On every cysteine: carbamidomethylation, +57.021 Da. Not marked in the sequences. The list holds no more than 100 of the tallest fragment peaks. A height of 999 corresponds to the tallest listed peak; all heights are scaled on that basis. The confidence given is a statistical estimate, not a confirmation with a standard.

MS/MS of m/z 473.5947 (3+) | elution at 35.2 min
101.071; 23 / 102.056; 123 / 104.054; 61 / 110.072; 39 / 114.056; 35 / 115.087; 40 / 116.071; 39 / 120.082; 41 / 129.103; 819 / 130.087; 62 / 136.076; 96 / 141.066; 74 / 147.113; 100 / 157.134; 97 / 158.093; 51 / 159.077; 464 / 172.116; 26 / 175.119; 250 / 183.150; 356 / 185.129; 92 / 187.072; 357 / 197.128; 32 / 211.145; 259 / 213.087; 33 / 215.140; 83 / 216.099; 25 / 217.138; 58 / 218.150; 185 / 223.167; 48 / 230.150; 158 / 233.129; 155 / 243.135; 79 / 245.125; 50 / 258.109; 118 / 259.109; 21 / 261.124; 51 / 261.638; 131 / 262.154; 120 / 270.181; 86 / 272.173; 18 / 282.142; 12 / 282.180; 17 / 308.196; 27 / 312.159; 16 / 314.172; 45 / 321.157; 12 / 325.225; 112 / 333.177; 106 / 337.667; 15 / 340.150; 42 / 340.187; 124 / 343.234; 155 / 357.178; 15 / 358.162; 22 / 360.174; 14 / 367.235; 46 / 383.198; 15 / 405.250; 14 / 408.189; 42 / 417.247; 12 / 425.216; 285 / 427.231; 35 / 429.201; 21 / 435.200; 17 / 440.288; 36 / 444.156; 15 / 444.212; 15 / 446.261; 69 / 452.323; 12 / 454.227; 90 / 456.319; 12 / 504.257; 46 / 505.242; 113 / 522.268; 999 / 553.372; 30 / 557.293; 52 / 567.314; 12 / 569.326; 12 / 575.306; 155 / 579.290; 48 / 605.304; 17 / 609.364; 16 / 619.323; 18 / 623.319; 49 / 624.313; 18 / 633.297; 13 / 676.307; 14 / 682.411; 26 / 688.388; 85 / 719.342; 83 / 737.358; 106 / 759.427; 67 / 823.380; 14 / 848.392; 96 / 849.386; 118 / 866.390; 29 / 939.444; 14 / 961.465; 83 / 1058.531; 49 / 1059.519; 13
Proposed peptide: TKLPLENTPYSR, probability 0.99
PTMs: none
Chemical formula: C63H103N17O20
Monoisotopic mass: 1417.7565 Da
Mass error: +4.0 ppm
Bonds covered: 10 of 11
Protein match: Selenium-dependent molybdenum hydroxylase 1 (HMPREF9195_00863, A0AA87NTT9)
Measured neutral mass: 1417.762 Da
Peaks accounted for: y(1) 175.119; y(2) 262.154; y(3) 425.216; y(4) 522.268; y(4)^2 261.638; y(5) 623.319; y(5)^2 312.159; y(6) 737.358; b(2) 230.150; b(3) 343.234; b(4) 440.288; b(5) 553.372; b(6) 682.411; y(1)-NH3 158.093; y(2)-NH3 245.125; y(3)-NH3 408.189; y(4)-H2O 504.257; y(4)-NH3 505.242; y(5)-H2O 605.304; y(6)-H2O 719.342; y(6)-H2O^2 360.174; y(7)-H2O 848.392; y(9)-H2O 1058.531; y(9)-NH3 1059.519; b(3)-H2O 325.225; internal PLE 340.187; internal LEN 357.178; internal KLPL 452.323; internal PLEN 454.227; imm(E) 102.056; imm(Y) 136.076
Apparently also in the isolation window: DAAIELDAK, 2+, precursor 473.25. Ions: y(1) 147.113; b(2) 187.072; y(2) 218.150; b(3) 258.109; y(3) 333.177; y(4) 446.261; y(5) 575.306; y(6) 688.388; y(7) 759.427

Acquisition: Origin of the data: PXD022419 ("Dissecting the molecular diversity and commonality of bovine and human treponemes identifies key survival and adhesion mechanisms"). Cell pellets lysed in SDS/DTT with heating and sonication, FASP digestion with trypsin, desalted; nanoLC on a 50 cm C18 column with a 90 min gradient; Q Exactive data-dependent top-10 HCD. Sample conditions: material: cell pellet. Digestion of the proteins employed trypsin. These spectra were measured on Q Exactive.